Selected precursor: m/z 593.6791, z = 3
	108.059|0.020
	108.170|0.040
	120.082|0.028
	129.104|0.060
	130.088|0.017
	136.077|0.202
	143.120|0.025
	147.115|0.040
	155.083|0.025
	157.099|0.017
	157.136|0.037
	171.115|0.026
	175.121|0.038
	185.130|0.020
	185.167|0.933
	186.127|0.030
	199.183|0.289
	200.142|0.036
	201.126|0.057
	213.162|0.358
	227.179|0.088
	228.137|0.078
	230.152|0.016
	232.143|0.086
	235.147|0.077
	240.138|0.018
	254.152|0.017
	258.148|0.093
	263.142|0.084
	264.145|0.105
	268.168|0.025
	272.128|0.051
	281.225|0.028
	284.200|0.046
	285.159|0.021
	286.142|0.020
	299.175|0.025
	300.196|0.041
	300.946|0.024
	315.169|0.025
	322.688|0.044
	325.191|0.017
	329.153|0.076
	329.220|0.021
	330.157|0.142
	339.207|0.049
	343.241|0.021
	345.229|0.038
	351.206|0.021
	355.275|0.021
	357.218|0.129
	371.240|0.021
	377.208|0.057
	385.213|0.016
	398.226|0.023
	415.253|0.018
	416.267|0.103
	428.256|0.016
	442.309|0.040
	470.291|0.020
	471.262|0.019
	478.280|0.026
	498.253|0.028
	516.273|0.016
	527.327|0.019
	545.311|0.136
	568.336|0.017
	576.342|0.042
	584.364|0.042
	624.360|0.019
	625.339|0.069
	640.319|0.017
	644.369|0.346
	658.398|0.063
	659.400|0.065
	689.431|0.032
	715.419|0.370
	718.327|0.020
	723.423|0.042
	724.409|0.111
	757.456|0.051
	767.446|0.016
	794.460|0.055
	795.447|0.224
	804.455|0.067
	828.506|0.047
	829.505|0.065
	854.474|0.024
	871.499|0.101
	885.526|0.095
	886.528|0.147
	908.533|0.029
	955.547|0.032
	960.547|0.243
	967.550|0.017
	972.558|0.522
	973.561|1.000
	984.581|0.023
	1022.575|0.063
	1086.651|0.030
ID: KGVN[Deamidated]APGVAINLPGITEK (confidence 0.95)
Error: +12.2 ppm
Backbone bonds with an ion: 10 of 17
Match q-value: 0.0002
Protein: Pyruvate kinase (pyk, A0AB35G0F5)
Residues: 157-174
Protein's organism: Leuconostoc gelidum
Residues whose order the peaks leave open: K1-G2, V3-A5, P6-G7, P13-I15, T16-E17
Peak assignments:
ion	m/z
y1-H2O	129.10
y1-NH3	130.09
y1	147.12
b2	186.13
y2-H2O	258.15
b3-NH3	268.17
y6^2+	322.69
y3	377.21
b9^2+	398.23
b5	471.26
b12^2+	568.34
b7	625.34
y6	644.37
b8	724.41
y7	757.46
a9	767.45
b9	795.45
y8-NH3	854.47
y8	871.50
b10	908.53
y9-NH3	967.55
y9	984.58
b11	1022.58

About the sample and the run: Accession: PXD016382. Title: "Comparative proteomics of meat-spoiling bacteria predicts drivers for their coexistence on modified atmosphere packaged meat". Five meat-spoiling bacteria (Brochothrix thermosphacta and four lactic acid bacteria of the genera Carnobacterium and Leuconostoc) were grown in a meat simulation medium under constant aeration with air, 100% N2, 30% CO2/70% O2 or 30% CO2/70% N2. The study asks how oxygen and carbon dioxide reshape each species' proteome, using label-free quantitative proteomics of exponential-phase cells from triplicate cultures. Recorded for this sample: material: bacterial cells; medium: meat simulation medium; time: exponential growth phase. The digestion used trypsin. Tandem mass spectra were obtained on Q Exactive HF-X by means of HCD fragmentation.